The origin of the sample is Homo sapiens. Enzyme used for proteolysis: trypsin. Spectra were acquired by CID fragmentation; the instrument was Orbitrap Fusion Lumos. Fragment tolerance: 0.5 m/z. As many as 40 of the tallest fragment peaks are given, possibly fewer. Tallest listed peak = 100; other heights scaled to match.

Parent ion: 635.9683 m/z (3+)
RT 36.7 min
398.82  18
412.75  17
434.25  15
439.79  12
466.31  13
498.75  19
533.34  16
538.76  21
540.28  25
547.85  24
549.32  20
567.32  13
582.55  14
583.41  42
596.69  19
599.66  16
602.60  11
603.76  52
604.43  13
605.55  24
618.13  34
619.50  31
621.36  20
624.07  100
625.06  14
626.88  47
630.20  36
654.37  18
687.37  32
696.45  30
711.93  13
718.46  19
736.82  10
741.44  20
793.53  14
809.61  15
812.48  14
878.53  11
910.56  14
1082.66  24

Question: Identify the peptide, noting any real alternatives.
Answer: (tmt)-EM(ox)VIC(cam)SEASSTYQR [99%]

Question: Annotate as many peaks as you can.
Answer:
y3	466.31
b7++	547.85
y4-H2O	549.32
y4	567.32
b8++	583.41
b3	605.55
b9-H2O++	618.13
b9++	626.88
p-H2O+++	630.20
y5	654.37
b11-H2O++	711.93
b4	718.46
y6	741.44
b12-H2O++	793.53
y7	812.48
b5	878.53

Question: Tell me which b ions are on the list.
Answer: b3, b4, b5, b7, b8 and b9.

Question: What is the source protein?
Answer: Transcriptional repressor NF-X1 (NFX1, Q12986), residues 897 to 910.

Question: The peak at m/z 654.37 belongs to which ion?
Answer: The ion y5 gives the peak at m/z 654.37; it corresponds to the last 5 residues (STYQR), charge 1+.

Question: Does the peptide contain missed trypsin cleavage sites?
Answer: Missed cleavages: none.